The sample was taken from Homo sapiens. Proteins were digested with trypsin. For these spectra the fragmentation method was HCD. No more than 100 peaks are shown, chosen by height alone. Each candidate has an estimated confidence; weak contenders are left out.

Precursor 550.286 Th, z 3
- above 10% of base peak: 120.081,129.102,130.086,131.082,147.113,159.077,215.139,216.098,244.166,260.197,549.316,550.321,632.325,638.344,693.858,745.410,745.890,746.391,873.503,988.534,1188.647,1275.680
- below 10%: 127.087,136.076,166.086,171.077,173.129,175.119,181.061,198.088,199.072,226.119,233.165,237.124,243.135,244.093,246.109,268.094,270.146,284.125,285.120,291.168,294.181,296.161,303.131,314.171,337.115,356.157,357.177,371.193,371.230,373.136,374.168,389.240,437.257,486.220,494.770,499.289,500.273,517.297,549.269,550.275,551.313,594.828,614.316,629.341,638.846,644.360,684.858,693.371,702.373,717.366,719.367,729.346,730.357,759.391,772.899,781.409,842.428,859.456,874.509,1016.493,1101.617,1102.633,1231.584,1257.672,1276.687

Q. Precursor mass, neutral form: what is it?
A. 1647.836 Da, which is the difference m/z − 1.00728 multiplied by 3.

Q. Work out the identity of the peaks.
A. 147.113 y1 +K | 260.197 y2 +L | 389.240 y3 +E | 517.297 y4 +Q | 632.325 y5 +D | 745.410 y6 +L | 873.503 y7 +K | 437.257 y7++ | 988.534 y8 +D | 494.770 y8++ | 1101.617 y9 +L | 1188.647 y10 +S | 594.828 y10++ | 1275.680 y11 +S | 638.344 y11++ | 702.373 y12++ +Q | 745.890 y13++ +S | 781.409 y14++ +A | 159.077 b2 +SA | 246.109 b3 +S | 374.168 b4 +Q | 129.102 y1-H2O | 130.086 y1-NH3 | 371.230 y3-H2O | 499.289 y4-H2O | 500.273 y4-NH3 | 614.316 y5-H2O | 1257.672 y11-H2O | 629.341 y11-H2O++ | 693.371 y12-H2O++ | 693.858 y12-NH3++ | 772.899 y14-NH3++ | 356.157 b4-H2O | 131.082 a2 | 198.088 internal-SQ-H2O | 215.139 internal-EL-CO | 216.098 internal-SQ | 243.135 internal-EL | 244.093 internal-DQ | 285.120 internal-SQS-H2O | 303.131 internal-SQS | 357.177 internal-LDQ | 371.193 internal-QEL | 373.136 internal-DQE | 486.220 internal-LDQE | 638.846 y11++ isotope | 746.391 y13++ isotope | 874.509 y7 isotope | 1276.687 y11 isotope

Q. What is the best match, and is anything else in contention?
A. SASQSSLDKLDQELK - firm

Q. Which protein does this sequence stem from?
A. C-Jun-amino-terminal kinase-interacting protein 4 (SPAG9, O60271), residues 728 to 742.